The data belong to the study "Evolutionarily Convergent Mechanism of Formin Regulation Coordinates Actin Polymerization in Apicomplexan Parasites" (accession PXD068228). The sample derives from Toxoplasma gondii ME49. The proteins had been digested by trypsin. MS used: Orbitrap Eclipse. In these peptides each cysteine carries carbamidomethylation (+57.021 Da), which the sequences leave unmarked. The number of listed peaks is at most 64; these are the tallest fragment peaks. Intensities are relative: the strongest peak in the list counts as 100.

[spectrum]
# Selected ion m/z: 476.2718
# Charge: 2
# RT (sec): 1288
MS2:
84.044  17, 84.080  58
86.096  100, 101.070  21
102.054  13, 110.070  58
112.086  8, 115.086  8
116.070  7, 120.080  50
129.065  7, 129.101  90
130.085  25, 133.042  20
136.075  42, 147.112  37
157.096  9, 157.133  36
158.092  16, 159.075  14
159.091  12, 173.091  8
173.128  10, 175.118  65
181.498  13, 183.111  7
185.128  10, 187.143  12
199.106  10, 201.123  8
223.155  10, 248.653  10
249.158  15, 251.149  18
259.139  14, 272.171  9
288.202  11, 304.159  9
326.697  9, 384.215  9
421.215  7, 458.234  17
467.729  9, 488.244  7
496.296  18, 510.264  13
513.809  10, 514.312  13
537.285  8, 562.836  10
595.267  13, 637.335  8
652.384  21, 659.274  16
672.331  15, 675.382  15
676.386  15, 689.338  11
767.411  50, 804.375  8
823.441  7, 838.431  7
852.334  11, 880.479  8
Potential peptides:
1. ALDGVHAIR [0.95]
Molecular formula: C41H70N14O12
Calculated monoisotopic mass: 950.5298 Da
Error: -0.8 ppm
Explained intensity: 34%
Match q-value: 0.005
Observed mass: 950.529 Da
Stretches of unproven order: A1-L2, G4-V5, H6-A7
Marked peaks:
175.118 y1+
288.202 y2+
496.296 y4+
248.653 y4++
652.384 y6+
326.697 y6++
767.411 y7+
384.215 y7++
185.128 b2+
158.092 y1-NH3+
157.133 a2+
86.096 L/I immonium
110.070 H immonium
112.086 R-NH3 immonium